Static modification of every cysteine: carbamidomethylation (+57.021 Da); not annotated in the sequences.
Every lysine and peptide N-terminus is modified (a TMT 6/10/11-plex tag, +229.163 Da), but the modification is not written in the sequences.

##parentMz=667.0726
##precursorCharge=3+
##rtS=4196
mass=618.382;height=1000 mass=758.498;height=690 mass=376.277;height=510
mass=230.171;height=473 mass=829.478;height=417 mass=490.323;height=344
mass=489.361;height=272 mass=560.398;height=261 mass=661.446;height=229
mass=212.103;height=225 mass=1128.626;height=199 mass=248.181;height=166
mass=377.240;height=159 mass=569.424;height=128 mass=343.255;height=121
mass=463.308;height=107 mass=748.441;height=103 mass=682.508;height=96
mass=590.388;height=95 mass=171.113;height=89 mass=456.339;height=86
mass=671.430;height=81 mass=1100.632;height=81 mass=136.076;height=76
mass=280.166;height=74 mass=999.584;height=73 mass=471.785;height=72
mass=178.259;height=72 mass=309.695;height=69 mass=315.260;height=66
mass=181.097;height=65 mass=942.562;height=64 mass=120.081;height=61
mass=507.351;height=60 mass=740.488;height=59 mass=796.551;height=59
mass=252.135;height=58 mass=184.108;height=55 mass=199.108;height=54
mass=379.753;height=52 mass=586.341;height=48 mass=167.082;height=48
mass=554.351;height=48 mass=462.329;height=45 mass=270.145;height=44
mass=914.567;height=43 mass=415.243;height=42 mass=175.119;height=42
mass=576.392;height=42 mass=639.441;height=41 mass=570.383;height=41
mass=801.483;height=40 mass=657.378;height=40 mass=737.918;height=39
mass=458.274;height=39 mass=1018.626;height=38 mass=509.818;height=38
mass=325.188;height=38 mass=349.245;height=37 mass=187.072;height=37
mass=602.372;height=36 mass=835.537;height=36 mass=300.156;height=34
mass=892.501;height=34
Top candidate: FIQPNIGELPTALK 99%
Modified residues: only the fixed ones
Elemental formula: C88[13C]8H157N19[15N]2O24
Mass error: +2.0 ppm
Ion assignments:
| m/z | ion |
|---|---|
| 120.081 | imm F |
| 171.113 | internal IG |
| 181.097 | internal PT-H2O |
| 184.108 | internal PN-CO |
| 187.072 | internal GE |
| 199.108 | internal PT |
| 212.103 | internal PN |
| 230.171 | tag ion |
| 252.135 | internal PTA-H2O |
| 270.145 | internal PTA |
| 300.156 | internal IGE |
| 325.188 | internal PNI |
| 349.245 | a1 |
| 376.277 | y1 |
| 377.240 | b1 |
| 379.753 | y5++ |
| 462.329 | a2 |
| 489.361 | y2 |
| 490.323 | b2 |
| 560.398 | y3 |
| 590.388 | a3 |
| 618.382 | b3 |
| 661.446 | y4 |
| 740.488 | y5-H2O |
| 758.498 | y5 |
| 801.483 | a5 |
| 829.478 | b5 |
| 914.567 | a6 |
| 942.562 | b6 |
| 999.584 | b7 |
| 1100.632 | a8 |
| 1128.626 | b8 |

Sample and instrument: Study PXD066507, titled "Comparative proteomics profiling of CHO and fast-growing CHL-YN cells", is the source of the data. The sample was obtained from Cricetulus griseus. Sample conditions: tmt channels: CHO-K1-IgG cells, CHL-YN-IgG cells, lung tissue (triplicates); fraction: 24. The protein sample was treated with trypsin for digestion. The instrument in this experiment was Orbitrap Fusion Lumos; ions were fragmented by HCD.